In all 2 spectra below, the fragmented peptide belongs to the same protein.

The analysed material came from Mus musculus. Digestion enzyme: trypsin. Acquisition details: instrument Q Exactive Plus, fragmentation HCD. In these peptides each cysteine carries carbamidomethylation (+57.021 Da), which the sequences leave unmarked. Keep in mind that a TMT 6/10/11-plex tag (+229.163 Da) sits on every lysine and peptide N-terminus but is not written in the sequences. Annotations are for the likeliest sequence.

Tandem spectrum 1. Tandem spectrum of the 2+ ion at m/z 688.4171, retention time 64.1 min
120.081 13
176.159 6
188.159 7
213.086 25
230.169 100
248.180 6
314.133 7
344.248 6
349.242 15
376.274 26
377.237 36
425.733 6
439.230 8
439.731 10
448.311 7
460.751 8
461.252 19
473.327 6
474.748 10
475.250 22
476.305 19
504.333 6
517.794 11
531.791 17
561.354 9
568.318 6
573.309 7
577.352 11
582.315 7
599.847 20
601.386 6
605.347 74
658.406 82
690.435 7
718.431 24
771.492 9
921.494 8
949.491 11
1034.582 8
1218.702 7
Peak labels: tag ion = 230.169, y4 = 658.406, b3 = 605.347, b1 = 377.237, y1 = 376.274, b4 = 718.431, b2 = 476.305, a1 = 349.242, imm(F) = 120.081, a3 = 577.352, y5 = 771.492, y3 = 561.354, a2 = 448.311, a4 = 690.435, y2 = 504.333
Possible sequences:
1. FVEIPGQK: high, 99%

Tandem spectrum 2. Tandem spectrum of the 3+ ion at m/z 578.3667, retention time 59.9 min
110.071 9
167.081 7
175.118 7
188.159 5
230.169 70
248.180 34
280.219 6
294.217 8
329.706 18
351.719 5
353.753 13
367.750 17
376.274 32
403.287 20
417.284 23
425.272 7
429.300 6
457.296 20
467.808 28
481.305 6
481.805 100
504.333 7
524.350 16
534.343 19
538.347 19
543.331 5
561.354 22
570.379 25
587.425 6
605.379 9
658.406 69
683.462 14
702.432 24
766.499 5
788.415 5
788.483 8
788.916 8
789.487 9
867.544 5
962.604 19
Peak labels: b4++ = 481.805, tag ion = 230.169, y4 = 658.406, y1 = 376.274, b3++ = 417.284, y3 = 561.354, b5++ = 538.347, b4 = 962.604, y4++ = 329.706, b2++ = 367.750, b1++ = 294.217, y2 = 504.333, b1 = 587.425
Possible sequences:
1. KFVEIPGQK: high, 99%

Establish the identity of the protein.
Lupus La protein homolog (Ssb, P32067).

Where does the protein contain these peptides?
KFVEIPGQK (166-174), FVEIPGQK (167-174).

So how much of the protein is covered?
The peptides include 9 of the 415 residues of the protein (2%).